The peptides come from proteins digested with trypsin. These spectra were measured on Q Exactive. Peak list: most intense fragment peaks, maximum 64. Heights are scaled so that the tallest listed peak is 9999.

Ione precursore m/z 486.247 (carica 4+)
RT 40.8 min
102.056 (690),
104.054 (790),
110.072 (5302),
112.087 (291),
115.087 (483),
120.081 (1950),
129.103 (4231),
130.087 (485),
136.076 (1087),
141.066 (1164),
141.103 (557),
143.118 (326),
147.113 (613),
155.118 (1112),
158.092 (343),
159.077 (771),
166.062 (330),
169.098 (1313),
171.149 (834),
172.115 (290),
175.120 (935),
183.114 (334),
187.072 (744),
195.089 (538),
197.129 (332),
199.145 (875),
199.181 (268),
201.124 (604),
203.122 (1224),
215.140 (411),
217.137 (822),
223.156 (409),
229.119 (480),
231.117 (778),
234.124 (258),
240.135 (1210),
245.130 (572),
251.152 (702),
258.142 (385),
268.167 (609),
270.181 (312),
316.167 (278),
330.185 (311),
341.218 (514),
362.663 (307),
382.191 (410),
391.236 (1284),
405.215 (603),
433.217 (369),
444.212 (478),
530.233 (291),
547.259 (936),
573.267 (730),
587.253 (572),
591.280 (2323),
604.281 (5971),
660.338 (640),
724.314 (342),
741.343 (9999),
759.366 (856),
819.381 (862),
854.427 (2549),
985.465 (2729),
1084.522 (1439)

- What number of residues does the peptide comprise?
  18 residues long.

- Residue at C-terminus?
  Residue: arginine (R).

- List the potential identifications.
  ADEKFPAVVMLHGNGSNR
How sure: 99%

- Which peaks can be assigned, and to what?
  [(102.056, "immonium E"), (104.054, "immonium M"), (110.072, "immonium H"), (112.087, "immonium R-NH3"), (120.081, "immonium F"), (141.103, "int. PA-CO"), (158.092, "y1-NH3"), (159.077, "a2"), (169.098, "int. PA"), (171.149, "int. VV-CO"), (175.120, "y1"), (187.072, "b2"), (195.089, "int. HG"), (199.145, "int. VV"), (203.122, "int. VM-CO"), (223.156, "int. LH-CO"), (231.117, "int. VM"), (245.130, "int. FP"), (251.152, "int. LH"), (268.167, "int. PAV"), (270.181, "int. AVV"), (316.167, "int. FPA"), (330.185, "int. VVM"), (362.663, "y7-NH3^2+"), (382.191, "int. MLH"), (405.215, "int. EKF"), (433.217, "y4"), (444.212, "b4"), (530.233, "y5-NH3"), (547.259, "y5"), (573.267, "b5-H2O"), (587.253, "y6-NH3"), (591.280, "b5"), (604.281, "y6"), (724.314, "y7-NH3"), (741.343, "y7"), (759.366, "b7"), (854.427, "y8"), (985.465, "y9")]